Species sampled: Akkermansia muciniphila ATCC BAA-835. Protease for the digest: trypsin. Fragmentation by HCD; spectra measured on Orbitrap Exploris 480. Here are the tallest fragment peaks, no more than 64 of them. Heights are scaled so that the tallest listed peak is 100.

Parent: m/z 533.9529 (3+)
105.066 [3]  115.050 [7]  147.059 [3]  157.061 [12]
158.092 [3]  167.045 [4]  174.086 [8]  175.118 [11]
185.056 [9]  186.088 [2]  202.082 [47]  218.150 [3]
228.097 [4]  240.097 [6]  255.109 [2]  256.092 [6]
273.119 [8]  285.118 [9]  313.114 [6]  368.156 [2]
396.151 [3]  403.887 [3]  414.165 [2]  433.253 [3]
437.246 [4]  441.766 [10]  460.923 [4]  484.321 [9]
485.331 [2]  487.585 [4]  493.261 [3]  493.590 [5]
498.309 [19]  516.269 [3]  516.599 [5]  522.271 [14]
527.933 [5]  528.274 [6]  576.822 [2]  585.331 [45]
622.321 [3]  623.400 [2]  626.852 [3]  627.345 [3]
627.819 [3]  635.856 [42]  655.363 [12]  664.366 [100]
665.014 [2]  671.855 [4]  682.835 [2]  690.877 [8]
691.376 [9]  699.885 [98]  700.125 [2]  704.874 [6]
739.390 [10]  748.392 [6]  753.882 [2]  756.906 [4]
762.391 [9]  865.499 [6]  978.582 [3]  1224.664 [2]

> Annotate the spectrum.
- y1, 175.118
- y4, 484.321
- y7++, 441.766
- y8++, 498.309
- y9++, 585.331
- y10++, 635.856
- y11++, 664.366
- y12++, 699.885
- y13++, 756.906
- b2, 202.082
- b3, 273.119
- y1-NH3, 158.092
- y5-NH3, 623.400
- y7-NH3, 865.499
- y7-NH3++, 433.253
- y8-NH3, 978.582
- y9-NH3++, 576.822
- y10-H2O++, 626.852
- y10-NH3++, 627.345
- y11-H2O++, 655.363
- y12-H2O++, 690.877
- y12-NH3++, 691.376
- y13-NH3++, 748.392
- b2-NH3, 185.056
- b3-H2O, 255.109
- b3-NH3, 256.092
- b4-NH3, 313.114
- b5-NH3, 414.165
- a2, 174.086
- precursor-NH3+++, 528.274
- internal NA, 186.088

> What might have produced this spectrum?
SNAGTC[Propionamide]INQRPIVR
Posterior probability: 90%